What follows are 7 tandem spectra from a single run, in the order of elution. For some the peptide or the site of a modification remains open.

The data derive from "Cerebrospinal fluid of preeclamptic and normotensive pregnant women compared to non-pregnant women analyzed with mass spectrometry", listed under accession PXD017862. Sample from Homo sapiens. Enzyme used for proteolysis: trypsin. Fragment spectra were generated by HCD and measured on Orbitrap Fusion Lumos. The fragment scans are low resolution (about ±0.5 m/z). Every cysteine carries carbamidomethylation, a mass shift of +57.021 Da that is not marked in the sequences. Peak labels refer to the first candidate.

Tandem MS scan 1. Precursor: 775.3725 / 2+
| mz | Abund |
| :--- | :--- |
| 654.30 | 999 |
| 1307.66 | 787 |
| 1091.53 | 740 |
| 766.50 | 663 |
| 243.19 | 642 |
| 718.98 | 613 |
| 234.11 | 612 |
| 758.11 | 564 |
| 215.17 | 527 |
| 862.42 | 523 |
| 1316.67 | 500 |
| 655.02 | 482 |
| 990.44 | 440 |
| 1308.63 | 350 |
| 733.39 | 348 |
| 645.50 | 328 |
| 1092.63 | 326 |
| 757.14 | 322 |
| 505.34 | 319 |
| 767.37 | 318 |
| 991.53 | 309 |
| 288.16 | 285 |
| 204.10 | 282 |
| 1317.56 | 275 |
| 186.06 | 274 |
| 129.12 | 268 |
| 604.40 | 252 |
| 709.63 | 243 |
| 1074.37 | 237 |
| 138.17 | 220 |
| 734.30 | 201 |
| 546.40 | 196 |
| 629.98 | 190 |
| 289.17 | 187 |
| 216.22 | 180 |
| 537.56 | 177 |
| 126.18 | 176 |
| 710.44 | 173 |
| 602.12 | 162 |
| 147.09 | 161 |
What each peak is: 147.09 (y1 +K) | 234.11 (y2 +S) | 505.34 (y4 +RD) | 604.40 (y5 +V) | 733.39 (y6 +E) | 862.42 (y7 +E) | 990.44 (y8 +Q) | 1091.53 (y9 +T) | 546.40 (y9++) | 1307.66 (y11 +SQ[Deamidated]) | 654.30 (y11++) | 718.98 (y12++ +E) | 243.19 (b2 +IE) | 1316.67 (b11) | 129.12 (y1-H2O) | 537.56 (y9-H2O++) | 215.17 (a2) | 766.50 (precursor-H2O++) | 734.30 (y6 13C) | 991.53 (y8 13C) | 1092.63 (y9 13C) | 1308.63 (y11 13C) | 1317.56 (b11 13C)
Likeliest peptide: IESQ[Deamidated]TQEEVRDSK (90%); alternatively IESQTQ[Deamidated]EEVRDSK (5%)
The fragments leave the site open.
Formula: C62H104N18O28
Mass error: +2.4 ppm
Observed mass: 1548.730 Da

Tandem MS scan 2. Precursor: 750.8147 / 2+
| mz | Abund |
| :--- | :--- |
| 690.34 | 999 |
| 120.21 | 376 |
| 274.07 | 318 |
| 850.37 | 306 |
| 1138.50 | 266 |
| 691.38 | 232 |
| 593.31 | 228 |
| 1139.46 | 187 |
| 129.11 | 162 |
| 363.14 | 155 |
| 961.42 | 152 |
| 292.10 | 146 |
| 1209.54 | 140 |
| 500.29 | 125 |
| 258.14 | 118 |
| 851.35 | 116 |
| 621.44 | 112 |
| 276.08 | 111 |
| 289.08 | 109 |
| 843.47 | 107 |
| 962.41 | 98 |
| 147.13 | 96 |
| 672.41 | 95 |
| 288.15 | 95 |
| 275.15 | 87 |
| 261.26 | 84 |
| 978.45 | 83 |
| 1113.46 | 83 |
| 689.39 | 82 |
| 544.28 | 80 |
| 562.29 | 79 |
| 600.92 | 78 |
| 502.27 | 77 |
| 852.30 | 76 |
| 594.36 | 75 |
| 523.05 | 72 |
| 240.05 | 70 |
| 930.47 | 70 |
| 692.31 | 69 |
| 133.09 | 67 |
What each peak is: 147.13 (y1 +K) | 276.08 (y2 +Q[Deamidated]) | 593.31 (y5 +PGY) | 690.34 (y6 +P) | 850.37 (y7 +C) | 978.45 (y8 +Q) | 1138.50 (y9 +C) | 1209.54 (y10 +A) | 292.10 (b3 +GSF) | 363.14 (b4 +A) | 523.05 (b5 +C) | 129.11 (y1-H2O) | 258.14 (y2-H2O) | 961.42 (y8-NH3) | 274.07 (b3-H2O) | 120.21 (immonium F) | 594.36 (y5 13C) | 691.38 (y6 13C) | 851.35 (y7 13C) | 962.41 (y8-NH3 13C) | 1139.46 (y9 13C)
Likeliest peptide: GSFACQCPPGYQ[Deamidated]K (98%)
Formula: C64H93N17O21S2
Mass error: -1.7 ppm
Observed mass: 1499.615 Da

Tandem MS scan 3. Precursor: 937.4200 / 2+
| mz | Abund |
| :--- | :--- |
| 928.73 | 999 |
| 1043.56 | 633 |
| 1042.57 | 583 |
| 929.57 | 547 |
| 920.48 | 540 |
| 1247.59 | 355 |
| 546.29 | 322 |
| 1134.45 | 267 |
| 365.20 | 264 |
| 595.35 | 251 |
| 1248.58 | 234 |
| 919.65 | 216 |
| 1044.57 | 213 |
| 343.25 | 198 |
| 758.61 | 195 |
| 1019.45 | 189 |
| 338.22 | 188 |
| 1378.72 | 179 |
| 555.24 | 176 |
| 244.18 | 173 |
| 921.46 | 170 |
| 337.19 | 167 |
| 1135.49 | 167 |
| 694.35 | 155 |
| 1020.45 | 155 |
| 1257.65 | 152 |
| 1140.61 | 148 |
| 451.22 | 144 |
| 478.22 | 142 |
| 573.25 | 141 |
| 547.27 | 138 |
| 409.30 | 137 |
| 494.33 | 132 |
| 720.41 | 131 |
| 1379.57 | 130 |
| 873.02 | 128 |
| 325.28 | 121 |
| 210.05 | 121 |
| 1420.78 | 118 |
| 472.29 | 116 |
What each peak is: 409.30 (y3 +FSR) | 546.29 (y4 +H) | 1020.45 (y8) | 1135.49 (y9 +D) | 1248.58 (y10 +L) | 244.18 (y2-H2O) | 478.22 (b4-NH3) | 928.73 (precursor-H2O++) | 547.27 (y4 13C)
Likeliest peptide: QQTHMLDVMQ[Deamidated]DHFSR (65%); alternatively QQ[Deamidated]THMLDVMQDHFSR (15%); alternatively Q[Deamidated]QTHMLDVMQDHFSR (5%); alternatively none of these (15%)
The fragments leave the site open.
Observed mass: 1872.825 Da

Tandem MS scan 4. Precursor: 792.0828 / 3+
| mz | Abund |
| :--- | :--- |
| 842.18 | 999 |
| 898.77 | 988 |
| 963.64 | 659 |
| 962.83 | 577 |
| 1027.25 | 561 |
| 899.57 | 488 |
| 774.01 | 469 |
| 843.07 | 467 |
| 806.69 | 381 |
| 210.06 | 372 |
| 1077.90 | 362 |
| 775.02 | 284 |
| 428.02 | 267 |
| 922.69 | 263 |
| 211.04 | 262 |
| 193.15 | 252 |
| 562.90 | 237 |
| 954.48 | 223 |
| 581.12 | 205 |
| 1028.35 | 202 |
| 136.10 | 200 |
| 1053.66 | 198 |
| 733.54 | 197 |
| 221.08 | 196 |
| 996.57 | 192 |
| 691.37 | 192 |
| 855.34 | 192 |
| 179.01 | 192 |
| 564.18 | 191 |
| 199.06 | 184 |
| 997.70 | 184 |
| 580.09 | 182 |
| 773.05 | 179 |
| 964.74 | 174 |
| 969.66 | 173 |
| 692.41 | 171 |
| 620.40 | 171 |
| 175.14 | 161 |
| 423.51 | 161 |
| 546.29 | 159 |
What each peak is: 175.14 (y1 +R) | 620.40 (y5) | 691.37 (y6 +A) | 996.57 (y9 +SAF) | 806.69 (y14++) | 842.18 (y15++ +A) | 898.77 (y16++ +L) | 962.83 (y17++ +Q[Deamidated]) | 1027.25 (y18++ +Q) | 1077.90 (y19++ +T) | 221.08 (b2 +GY) | 193.15 (a2) | 136.10 (immonium Y)
Likeliest peptide: GYTQQ[Deamidated]LAFRQPSSAFAAFVKR (40%); alternatively GYTQ[Deamidated]QLAFRQPSSAFAAFVKR (40%); alternatively GYTQQLAFRQ[Deamidated]PSSAFAAFVKR (10%)
The fragments leave the site open.
Observed mass: 2373.227 Da

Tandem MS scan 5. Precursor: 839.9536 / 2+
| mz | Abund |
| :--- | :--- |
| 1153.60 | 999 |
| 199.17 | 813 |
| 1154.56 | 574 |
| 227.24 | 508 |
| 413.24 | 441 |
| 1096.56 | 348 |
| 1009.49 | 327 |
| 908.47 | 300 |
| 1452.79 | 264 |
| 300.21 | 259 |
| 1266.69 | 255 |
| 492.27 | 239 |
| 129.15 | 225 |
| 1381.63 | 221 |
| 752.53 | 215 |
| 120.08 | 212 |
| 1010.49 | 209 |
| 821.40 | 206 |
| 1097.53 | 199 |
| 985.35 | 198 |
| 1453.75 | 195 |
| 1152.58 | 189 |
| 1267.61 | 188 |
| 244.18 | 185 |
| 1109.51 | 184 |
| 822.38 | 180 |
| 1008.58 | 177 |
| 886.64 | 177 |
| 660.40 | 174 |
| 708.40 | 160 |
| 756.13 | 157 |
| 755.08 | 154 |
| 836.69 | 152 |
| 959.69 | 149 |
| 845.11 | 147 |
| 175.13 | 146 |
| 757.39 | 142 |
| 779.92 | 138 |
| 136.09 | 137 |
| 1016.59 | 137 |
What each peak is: 175.13 (y1 +R) | 492.27 (y4 +LGF) | 708.40 (y6 +TN[Deamidated]) | 821.40 (y7 +I) | 908.47 (y8 +S) | 1009.49 (y9 +T) | 1096.56 (y10 +S) | 1153.60 (y11 +G) | 1266.69 (y12 +L) | 1381.63 (y13 +D) | 1452.79 (y14 +A) | 227.24 (b2 +LI) | 413.24 (b4 +AD) | 199.17 (a2) | 120.08 (immonium F) | 1010.49 (y9 13C) | 1097.53 (y10 13C) | 1154.56 (y11 13C) | 1267.61 (y12 13C) | 1453.75 (y14 13C)
Likeliest peptide: LIADLGSTSITN[Deamidated]LGFR (98%)
Formula: C74H123N19O25
Mass error: -0.7 ppm
Observed mass: 1677.893 Da

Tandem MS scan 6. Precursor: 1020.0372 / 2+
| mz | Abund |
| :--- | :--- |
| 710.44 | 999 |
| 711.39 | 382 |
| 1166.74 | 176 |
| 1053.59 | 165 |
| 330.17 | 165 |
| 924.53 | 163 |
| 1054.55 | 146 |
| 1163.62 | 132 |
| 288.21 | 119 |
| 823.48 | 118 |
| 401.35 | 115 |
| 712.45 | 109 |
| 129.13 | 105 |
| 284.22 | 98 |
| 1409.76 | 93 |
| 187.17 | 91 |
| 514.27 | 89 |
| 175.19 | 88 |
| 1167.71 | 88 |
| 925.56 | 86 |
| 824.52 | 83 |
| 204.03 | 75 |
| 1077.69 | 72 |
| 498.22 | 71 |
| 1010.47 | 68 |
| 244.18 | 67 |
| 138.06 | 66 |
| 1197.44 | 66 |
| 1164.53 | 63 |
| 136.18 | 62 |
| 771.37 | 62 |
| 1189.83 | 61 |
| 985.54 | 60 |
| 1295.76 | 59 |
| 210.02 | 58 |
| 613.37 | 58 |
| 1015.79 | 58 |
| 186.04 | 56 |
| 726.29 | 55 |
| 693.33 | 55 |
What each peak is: 175.19 (y1 +R) | 288.21 (y2 +L) | 401.35 (y3 +L) | 613.37 (y5 +PD) | 710.44 (y6 +P) | 823.48 (y7 +L) | 924.53 (y8 +T) | 1053.59 (y9 +E) | 1166.74 (y10 +L) | 1295.76 (y11 +Q[Deamidated]) | 1409.76 (y12 +N) | 330.17 (b3 +TLD) | 985.54 (b9) | 498.22 (y4-H2O) | 693.33 (y6-NH3) | 726.29 (b7-NH3) | 1197.44 (b11-H2O) | 187.17 (a2) | 1010.47 (precursor-H2O++) | 711.39 (y6 13C) | 925.56 (y8 13C) | 1167.71 (y10 13C)
Likeliest peptide: TLDLGENQ[Deamidated]LETLPPDLLR via the M+1 peak (45%); alternatively TLDLGEN[Deamidated]QLETLPPDLLR via the M+1 peak (45%)
Observed mass: 2038.060 Da (M+1 peak)

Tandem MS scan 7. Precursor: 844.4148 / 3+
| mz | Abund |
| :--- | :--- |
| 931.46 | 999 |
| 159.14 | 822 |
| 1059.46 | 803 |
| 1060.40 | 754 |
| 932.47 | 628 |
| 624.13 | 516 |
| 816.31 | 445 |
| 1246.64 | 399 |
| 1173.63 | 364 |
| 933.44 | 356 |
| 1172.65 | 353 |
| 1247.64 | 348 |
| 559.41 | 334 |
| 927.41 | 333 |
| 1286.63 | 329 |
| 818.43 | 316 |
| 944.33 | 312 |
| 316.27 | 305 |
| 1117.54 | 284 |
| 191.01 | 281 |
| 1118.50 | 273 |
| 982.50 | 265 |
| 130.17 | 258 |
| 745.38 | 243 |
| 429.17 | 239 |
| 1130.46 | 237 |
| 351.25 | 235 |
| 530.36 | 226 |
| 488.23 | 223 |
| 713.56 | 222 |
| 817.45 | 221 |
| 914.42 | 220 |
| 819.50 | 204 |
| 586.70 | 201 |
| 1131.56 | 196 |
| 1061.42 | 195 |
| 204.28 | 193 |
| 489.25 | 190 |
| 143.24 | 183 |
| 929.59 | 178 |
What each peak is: 204.28 (y2 +GK) | 351.25 (y3 +F) | 488.23 (y4 +H) | 745.38 (y6 +QE) | 816.31 (y7 +A) | 944.33 (y8 +Q) | 1059.46 (y9 +N[Deamidated]) | 530.36 (y9++) | 1172.65 (y10 +L) | 586.70 (y10++) | 818.43 (b8) | 931.46 (b9 +I) | 1117.54 (b10 +W) | 559.41 (b10++) | 1246.64 (b11 +E) | 624.13 (b11++) | 130.17 (y1-NH3) | 191.01 (a2) | 914.42 (b9-NH3 or y15++) | 159.14 (immonium W) | 817.45 (y7 13C) | 819.50 (b8 13C) | 932.47 (b9 13C) | 1247.64 (b11 13C)
Likeliest peptide: SMGGKEDLIWELLN[Deamidated]QAQEHFGK (85%); alternatively SMGGKEDLIWELLNQ[Deamidated]AQEHFGK (10%)
The fragments leave the site open.
Formula: C112H171N29O36S
Mass error: +2.5 ppm
Observed mass: 2530.223 Da